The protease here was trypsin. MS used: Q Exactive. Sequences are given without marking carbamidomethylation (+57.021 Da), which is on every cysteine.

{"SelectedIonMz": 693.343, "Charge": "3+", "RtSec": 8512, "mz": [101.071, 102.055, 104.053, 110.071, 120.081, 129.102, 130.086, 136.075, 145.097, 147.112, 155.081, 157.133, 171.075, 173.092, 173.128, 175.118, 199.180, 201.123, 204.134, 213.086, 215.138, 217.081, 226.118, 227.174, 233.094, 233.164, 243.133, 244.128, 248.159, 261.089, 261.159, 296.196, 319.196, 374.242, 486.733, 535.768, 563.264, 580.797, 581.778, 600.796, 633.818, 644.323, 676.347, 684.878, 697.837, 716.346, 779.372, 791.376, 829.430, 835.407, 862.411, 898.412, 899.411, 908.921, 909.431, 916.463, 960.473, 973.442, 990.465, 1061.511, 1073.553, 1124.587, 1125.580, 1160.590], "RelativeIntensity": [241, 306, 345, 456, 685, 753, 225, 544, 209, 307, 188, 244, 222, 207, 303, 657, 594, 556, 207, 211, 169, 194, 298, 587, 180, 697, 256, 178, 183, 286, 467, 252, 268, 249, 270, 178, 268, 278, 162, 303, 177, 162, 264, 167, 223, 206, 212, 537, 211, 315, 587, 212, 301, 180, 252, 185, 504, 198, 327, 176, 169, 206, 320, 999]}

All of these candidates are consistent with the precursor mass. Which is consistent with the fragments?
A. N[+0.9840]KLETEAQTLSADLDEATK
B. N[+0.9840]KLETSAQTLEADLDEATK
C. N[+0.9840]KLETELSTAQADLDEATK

Chosen: C (N[+0.9840]KLETELSTAQADLDEATK).

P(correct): 0.95
Marked peaks: Q immonium at 101.071, E immonium at 102.055, y1-H2O+ at 129.102, y1-NH3+ at 130.086, y1+ at 147.112, b2-H2O+ at 226.118, b2+ at 244.128, y2+ at 248.159, y3+ at 319.196, y9-H2O++ at 486.733, b10-H2O++ at 535.768, y5+ at 563.264, y11++ at 581.778, b12++ at 644.323, y6+ at 676.347, b6+ at 716.346, y7+ at 791.376, b7+ at 829.430, y8+ at 862.411, y17-NH3++ at 909.431, b8+ at 916.463, y9-NH3+ at 973.442, y9+ at 990.465, y10+ at 1061.511